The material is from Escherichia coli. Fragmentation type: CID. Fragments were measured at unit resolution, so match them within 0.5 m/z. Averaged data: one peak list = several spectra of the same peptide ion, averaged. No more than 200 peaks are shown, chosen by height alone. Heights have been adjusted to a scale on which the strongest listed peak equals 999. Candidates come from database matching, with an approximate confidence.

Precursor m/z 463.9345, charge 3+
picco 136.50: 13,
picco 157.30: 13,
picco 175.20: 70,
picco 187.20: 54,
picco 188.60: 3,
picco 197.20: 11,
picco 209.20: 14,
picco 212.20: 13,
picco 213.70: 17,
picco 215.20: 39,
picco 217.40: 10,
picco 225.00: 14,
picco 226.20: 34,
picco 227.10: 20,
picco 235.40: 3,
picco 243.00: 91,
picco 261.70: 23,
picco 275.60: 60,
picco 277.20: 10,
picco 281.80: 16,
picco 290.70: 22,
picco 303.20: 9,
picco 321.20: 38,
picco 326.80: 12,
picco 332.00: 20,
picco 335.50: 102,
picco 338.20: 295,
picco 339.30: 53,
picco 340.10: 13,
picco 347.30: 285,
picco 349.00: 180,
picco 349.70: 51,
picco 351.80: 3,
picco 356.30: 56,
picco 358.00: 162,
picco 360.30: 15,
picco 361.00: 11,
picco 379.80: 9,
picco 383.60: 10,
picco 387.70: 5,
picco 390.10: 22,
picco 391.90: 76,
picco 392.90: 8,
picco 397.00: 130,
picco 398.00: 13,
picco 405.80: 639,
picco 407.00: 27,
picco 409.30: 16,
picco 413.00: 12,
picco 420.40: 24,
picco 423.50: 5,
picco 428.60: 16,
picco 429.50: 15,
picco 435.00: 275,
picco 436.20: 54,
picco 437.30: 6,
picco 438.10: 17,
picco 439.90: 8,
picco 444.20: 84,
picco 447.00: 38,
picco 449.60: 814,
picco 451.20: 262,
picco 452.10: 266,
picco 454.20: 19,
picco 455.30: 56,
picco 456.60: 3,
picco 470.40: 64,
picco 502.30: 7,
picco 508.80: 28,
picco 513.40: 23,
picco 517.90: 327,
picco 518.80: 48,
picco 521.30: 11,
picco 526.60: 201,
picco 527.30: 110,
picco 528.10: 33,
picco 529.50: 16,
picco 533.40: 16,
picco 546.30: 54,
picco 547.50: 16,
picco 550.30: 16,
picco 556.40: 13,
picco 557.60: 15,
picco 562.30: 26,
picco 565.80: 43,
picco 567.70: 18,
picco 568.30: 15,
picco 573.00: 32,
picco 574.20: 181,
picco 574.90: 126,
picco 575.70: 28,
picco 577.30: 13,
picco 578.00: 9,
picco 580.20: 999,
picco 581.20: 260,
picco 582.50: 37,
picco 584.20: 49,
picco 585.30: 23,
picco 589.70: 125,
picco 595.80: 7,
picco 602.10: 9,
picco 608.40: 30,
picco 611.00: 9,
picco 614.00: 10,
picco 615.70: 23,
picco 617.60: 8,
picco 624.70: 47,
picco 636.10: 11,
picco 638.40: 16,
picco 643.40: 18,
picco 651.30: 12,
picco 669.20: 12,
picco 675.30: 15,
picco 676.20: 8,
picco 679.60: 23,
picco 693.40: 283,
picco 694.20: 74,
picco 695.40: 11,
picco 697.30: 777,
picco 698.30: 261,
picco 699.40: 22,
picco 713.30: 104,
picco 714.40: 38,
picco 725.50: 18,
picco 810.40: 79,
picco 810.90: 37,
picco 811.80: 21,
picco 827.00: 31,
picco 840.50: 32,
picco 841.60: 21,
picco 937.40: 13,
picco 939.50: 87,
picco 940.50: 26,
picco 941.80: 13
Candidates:
1. NKLPPFIEIYR - 0.99
Modified residues: none
Formula: C67H104N16O16
Explained intensity: 56%
Bond coverage: 8 of 10
Source protein: Acetylornithine deacetylase (argE, P23908)
Species: Escherichia coli
Residues the ladder does not order: N1-K2
Peak labels:
ion	m/z
y1	175.20
b2	243.00
b5++	275.60
y2 or b3-H2O	338.20
y5++	347.30
b6++	349.00
b3	356.30
b7++	405.80
y3	451.20
b8++	470.40
y8++	517.90
b9++	526.60
y4-H2O	562.30
y9++	574.20
y4	580.20
y4 13C	581.20
b10++	608.40
y5	693.40
b6	697.30
b6 13C	698.30
b7	810.40
y6	840.50
y6 13C	841.60
b8	939.50
b8 13C	940.50